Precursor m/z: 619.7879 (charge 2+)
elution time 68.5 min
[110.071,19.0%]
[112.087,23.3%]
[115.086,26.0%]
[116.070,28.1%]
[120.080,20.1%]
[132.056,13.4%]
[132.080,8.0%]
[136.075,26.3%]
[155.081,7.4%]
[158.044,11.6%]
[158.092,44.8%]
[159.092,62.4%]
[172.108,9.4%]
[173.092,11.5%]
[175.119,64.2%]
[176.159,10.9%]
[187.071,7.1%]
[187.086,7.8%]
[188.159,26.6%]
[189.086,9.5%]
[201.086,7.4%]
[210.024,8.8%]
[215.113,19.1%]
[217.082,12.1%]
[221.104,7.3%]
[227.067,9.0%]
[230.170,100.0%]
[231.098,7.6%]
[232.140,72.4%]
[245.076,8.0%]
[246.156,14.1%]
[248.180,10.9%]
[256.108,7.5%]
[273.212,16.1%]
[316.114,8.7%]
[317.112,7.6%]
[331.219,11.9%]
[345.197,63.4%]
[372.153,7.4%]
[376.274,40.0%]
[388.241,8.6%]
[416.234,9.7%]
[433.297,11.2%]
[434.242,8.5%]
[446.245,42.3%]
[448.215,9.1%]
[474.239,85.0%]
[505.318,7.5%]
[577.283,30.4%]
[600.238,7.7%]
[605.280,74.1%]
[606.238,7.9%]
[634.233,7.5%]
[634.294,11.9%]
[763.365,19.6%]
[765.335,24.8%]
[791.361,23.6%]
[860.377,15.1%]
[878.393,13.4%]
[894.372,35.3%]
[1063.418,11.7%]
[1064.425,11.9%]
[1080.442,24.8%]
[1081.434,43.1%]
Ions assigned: R-NH3 immonium at 112.087; y1-NH3 at 158.092; W immonium at 159.092; y1 at 175.119; internal-EG at 187.071; internal-SE-CO at 189.086; y2-NH3 at 215.113; internal-SE at 217.082; whole tag at 230.170; y2 at 232.140; b1 at 345.197; a2 at 446.245; y4 at 448.215; b2 at 474.239; a3 at 577.283; b3 at 605.280; y5 at 634.294; a4 at 763.365; y6 at 765.335; b4 at 791.361; b5-H2O at 860.377; b5 at 878.393; y7 at 894.372
Putative peptide: (tmt)-DEMWSEGR
Estimated confidence: confident
Elemental formula: C49[13C]4H80N13[15N]O18S
Monoisotopic mass: 1237.5600 Da
Error: +1.0 ppm
Cleavages seen: 7 of 7
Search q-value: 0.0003
From protein: Isoform 2 of Periphilin-1 (PPHLN1, Q8NEY8-2)
Measured neutral mass: 1237.561 Da
Residues the ladder does not order: none

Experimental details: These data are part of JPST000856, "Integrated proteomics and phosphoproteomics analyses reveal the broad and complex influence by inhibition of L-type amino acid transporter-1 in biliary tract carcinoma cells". Species sampled: Homo sapiens. Recorded for this sample: strain: KKU-100; material: biliary tract cancer cells; extract: whole proteome. The digestion used trypsin. Instrument: Q Exactive.